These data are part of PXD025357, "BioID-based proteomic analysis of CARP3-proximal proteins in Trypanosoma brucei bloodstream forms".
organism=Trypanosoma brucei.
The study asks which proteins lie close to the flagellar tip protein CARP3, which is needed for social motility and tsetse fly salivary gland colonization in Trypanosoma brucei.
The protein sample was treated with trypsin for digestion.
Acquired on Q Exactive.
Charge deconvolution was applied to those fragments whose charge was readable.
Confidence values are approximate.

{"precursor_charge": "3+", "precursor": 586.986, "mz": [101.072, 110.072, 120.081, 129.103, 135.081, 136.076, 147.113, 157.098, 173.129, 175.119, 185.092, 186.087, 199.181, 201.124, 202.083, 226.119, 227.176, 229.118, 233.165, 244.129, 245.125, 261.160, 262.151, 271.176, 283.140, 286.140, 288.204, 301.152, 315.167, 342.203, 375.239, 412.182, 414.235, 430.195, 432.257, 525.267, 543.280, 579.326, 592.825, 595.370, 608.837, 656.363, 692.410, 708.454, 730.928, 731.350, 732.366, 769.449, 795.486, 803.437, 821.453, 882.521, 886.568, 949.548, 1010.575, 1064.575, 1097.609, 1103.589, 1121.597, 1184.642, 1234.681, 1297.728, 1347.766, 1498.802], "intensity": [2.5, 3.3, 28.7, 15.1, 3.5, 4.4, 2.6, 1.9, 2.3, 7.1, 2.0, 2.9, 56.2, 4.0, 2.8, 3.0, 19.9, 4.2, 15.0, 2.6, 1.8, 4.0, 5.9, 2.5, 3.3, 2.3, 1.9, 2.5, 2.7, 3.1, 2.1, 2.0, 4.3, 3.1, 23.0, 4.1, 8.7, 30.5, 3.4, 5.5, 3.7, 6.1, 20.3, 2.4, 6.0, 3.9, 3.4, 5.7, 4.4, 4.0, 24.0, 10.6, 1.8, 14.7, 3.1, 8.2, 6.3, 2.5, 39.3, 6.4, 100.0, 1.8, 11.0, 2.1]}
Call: FLNSLSSQSSLGHLLR, confident
Modified residues: none; Elemental formula: C77H127N23O24; Cleavages seen: 11 of 15; From protein: CYTH domain-containing protein (Tb10.61.1110, Q387X8); Location: 424-439
Assignments: F immonium 120.081, a2 233.165, y8 882.521, y1 175.119, y11 1184.642, y10 1097.609, y5 595.370, y7 795.486, b2 261.160, y11++ 592.825, H immonium 110.072, y9 1010.575, Q immonium 101.072, y2-NH3 271.176, y6 708.454, y14 1498.802, y2 288.204, y12 1297.728